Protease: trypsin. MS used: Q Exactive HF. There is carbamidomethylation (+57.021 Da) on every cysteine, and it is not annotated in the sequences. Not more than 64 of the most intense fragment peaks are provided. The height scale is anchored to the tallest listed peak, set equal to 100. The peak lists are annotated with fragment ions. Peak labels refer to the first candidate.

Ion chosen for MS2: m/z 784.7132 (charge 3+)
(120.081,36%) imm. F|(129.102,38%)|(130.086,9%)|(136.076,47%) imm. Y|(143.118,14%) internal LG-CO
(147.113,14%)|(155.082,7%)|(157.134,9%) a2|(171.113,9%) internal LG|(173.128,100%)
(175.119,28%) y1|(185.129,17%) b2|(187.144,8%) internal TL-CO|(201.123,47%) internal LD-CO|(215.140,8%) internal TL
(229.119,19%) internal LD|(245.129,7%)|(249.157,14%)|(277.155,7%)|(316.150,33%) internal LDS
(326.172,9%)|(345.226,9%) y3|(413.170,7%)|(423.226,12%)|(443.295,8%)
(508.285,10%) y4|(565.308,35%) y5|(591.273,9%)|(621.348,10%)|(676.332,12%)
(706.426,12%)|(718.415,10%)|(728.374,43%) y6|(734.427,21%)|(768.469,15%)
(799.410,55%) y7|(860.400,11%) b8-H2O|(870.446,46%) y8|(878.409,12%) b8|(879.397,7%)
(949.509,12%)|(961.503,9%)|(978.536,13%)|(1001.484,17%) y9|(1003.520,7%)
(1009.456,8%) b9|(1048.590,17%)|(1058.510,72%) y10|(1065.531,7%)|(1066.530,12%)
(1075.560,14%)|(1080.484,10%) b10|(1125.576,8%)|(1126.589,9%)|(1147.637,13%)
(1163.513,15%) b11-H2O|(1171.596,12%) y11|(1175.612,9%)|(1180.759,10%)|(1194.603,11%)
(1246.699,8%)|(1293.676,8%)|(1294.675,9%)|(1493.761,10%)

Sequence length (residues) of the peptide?
22 amino acid residues.

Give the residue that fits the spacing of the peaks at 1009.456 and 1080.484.
Delta = 71.028; match: alanine (A) (residue mass 71.037).

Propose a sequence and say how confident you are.
LAACFLDSMATLGMAAYGYGIR
P(correct): 99%

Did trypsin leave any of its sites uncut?
None were missed.